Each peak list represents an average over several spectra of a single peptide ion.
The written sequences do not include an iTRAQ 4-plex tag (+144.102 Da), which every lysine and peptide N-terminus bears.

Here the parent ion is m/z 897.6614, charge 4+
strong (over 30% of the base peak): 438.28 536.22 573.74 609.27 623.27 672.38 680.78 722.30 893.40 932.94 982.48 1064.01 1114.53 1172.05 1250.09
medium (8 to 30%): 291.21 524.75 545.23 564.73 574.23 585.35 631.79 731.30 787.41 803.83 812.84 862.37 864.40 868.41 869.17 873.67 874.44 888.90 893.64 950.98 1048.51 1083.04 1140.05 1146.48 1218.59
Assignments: 291.21 [y1], 438.28 [y2], 524.75 [y8^2+], 536.22 [b8-H2O^2+], 545.23 [b8^2+], 564.73 [b9-H2O^2+], 573.74 [b9^2+], 574.23 [b9^2+ M+1], 585.35 [y3], 623.27 [b10^2+], 631.79 [b11-H3PO4^2+], 672.38 [y4], 680.78 [b11^2+], 722.30 [b12-H2O^2+], 731.30 [b12^2+], 787.41 [y5], 803.83 [b13-H2O^2+], 812.84 [b13^2+], 862.37 [b14^2+], 868.41 [y14^2+], 874.44 [y6], 893.40 [precursor-NH3^4+], 893.64 [precursor-NH3^4+ M+1], 932.94 [y15^2+], 982.48 [y16^2+], 1048.51 [y8], 1064.01 [y17^2+], 1114.53 [y18^2+], 1140.05 [y19-CH4SO^2+], 1172.05 [y19^2+], 1250.09 [y21^2+]
Proposed sequence: RDSGFS(ph)SQGVDTYVEM(ox)RPVSTSSSDSFFK (0.45) / RDSGFSS(ph)QGVDTYVEM(ox)RPVSTSSSDSFFK (0.30) / RDS(ph)GFSSQGVDTYVEM(ox)RPVSTSSSDSFFK (0.25)

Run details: Taxonomy: Mus musculus. The technique used to fragment the peptides was HCD.